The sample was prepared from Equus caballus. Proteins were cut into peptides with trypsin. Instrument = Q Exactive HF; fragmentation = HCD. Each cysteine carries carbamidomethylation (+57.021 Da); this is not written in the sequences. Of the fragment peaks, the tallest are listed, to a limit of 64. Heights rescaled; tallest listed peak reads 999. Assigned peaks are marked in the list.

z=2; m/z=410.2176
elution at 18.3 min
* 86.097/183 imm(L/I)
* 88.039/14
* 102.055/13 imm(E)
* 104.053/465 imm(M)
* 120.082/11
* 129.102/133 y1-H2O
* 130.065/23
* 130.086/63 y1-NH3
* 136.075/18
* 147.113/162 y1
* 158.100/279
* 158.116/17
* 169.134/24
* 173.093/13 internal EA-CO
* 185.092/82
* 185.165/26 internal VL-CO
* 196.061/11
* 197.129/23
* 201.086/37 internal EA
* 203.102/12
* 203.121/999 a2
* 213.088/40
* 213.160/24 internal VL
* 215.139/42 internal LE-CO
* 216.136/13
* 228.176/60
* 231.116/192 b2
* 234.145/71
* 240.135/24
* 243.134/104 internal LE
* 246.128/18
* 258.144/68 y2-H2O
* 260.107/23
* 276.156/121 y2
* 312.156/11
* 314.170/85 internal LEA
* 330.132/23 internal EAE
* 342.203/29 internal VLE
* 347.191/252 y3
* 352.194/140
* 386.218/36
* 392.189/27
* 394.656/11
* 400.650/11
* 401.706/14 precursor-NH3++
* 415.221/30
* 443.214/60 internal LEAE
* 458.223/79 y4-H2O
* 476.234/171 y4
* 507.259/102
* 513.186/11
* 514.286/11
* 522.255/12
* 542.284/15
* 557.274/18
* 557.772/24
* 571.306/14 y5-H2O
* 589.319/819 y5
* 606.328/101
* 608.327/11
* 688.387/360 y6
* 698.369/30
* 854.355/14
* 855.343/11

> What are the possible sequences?
MVLEAEK
Confidence: very high, 99%
Not ruled out: -

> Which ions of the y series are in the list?
y1, y2, y3, y4, y5 and y6.

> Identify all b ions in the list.
b2.

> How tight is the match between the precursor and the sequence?
A theoretical m/z of 410.2177 puts the error at -0.2 ppm.